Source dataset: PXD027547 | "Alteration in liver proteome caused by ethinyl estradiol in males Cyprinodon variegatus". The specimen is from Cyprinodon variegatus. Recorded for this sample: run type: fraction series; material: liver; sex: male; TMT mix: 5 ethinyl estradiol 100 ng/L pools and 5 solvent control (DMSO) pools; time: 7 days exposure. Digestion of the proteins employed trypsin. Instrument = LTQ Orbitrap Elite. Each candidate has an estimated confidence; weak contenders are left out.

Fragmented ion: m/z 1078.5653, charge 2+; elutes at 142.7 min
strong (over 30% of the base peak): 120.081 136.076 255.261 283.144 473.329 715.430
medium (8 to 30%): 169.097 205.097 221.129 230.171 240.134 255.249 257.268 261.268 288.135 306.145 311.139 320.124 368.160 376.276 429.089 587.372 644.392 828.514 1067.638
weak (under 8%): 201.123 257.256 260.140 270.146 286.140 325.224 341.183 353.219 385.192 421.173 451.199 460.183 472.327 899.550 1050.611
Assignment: YFGTFGDLSTPAAIAGNPK[+229.1629]
P(correct): 99%
Modifications: a TMT 6/10/11-plex tag on K19; Chemical formula: C97[13C]4H151N22[15N]O29; Precursor error: +0.4 ppm; Explained intensity: 80%; Cleavages seen: 10 of 18; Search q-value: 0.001; From protein: Hemoglobin subunit epsilon 1 (A0A3Q2D152); Organism: Cyprinodon variegatus; Precursor neutral mass: 2155.116 Da; Order taken from the database: Y1-F2, T4-T10, P11-A12
Peak annotations: {"120.081": "F immonium", "136.076": "Y immonium", "169.097": "int(PA)", "201.123": "int(LS)", "205.097": "int(FG)", "230.171": "cleaved tag", "240.134": "int(PAA)", "270.146": "int(TPA)", "283.144": "a2", "286.140": "int(GDL)", "288.135": "int(FGT-H2O)", "306.145": "int(FGT)", "311.139": "b2", "320.124": "int(FGD)", "341.183": "int(TPAA)", "353.219": "int(PAAI)", "368.160": "b3", "376.276": "y1", "421.173": "int(TFGD)", "451.199": "b4-H2O", "473.329": "y2", "587.372": "y3", "644.392": "y4", "715.430": "y5", "828.514": "y6", "899.550": "y7", "1050.611": "y9-NH3", "1067.638": "y9"}